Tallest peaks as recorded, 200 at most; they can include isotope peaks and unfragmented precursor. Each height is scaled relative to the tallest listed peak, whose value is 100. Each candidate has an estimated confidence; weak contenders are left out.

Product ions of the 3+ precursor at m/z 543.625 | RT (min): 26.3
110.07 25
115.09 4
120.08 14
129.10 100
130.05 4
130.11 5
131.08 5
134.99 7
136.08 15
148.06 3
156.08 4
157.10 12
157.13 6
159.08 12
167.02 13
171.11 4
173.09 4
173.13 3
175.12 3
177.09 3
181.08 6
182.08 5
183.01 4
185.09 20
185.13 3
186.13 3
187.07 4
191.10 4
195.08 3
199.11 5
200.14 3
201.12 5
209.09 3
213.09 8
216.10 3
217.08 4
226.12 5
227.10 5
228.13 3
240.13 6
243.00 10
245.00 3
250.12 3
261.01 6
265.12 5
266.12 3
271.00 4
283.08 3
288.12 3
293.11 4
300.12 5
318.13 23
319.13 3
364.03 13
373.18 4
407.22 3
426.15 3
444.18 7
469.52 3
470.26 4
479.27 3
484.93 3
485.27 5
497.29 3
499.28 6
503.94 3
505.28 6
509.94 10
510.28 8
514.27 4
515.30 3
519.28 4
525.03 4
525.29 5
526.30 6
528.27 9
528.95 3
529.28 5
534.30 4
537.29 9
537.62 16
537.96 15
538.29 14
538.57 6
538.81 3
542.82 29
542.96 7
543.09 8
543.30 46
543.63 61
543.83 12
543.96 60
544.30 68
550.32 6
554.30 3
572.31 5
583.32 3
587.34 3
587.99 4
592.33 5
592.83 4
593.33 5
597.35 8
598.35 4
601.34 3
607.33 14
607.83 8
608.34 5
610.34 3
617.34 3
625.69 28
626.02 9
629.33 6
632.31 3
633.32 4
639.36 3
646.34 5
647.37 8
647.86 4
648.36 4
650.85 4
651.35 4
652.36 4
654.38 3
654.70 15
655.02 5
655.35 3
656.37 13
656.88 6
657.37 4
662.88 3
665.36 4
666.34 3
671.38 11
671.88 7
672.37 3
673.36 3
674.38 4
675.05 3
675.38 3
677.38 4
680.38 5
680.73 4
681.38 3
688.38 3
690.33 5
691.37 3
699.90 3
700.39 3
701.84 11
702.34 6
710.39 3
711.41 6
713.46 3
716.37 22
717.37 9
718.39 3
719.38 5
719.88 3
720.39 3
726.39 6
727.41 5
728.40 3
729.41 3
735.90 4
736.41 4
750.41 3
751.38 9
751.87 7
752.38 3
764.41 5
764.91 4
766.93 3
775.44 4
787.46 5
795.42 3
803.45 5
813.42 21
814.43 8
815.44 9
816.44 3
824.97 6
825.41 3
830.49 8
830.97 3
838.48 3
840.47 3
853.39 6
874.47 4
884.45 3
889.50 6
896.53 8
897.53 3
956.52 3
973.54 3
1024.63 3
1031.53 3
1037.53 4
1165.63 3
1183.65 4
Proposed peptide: TGEKGVRVELNKPSD
P(correct): 99%
Not ruled out: n/a
Molecular formula: C68H117N21O25; Intensity explained: 27%; Bonds covered: 9 of 14; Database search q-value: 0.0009; Protein: Egl nine homolog 1 (EGLN1, Q9GZT9); Residues: 405-419; Species: Homo sapiens; Order not fixed by the main ion series: G5-V6, V8-E9, L10-N11, P13-D15
Fragment ions: 318.13 is y3; 673.36 is y6; 607.33 is y11 2+; 671.38 is y12 2+; 735.90 is y13 2+; 764.41 is y14 2+; 509.94 is y14 3+; 159.08 is b2; 288.12 is b3; 572.31 is b6; 728.40 is b7; 956.52 is b9; 1183.65 is b11; 592.33 is b11 2+; 656.37 is b12 2+; 300.12 is y3-H2O; 655.35 is y6-H2O; 884.45 is y8-NH3; 662.88 is y12-NH3 2+; 554.30 is b6-H2O; 710.39 is b7-H2O; 526.30 is b10-H2O 2+; 1165.63 is b11-H2O; 583.32 is b11-H2O 2+; 647.37 is b12-H2O 2+; 647.86 is b12-NH3 2+; 131.08 is a2; 537.62 is precursor-H2O 3+; 543.63 is precursor 3+; 319.13 is y3 isotope; 510.28 is y14 3+ isotope; 537.96 is precursor-H2O 3+ isotope; 538.29 is precursor-H2O 3+ 2nd isotope; 543.96 is precursor 3+ isotope; 592.83 is b11 2+ isotope; 593.33 is b11 2+ 2nd isotope; 607.83 is y11 2+ isotope; 608.34 is y11 2+ 2nd isotope; 648.36 is b12-NH3 2+ isotope; 656.88 is b12 2+ isotope; 657.37 is b12 2+ 2nd isotope; 671.88 is y12 2+ isotope; 764.91 is y14 2+ isotope

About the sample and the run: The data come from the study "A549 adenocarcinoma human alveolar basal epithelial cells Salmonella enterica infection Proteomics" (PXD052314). Species listed for the study: Escherichia coli and Homo sapiens. Sample conditions: strain: A549; material: cells. Protease digestion: not performed. MS2 spectra: HCD, acquired on Orbitrap Exploris 480.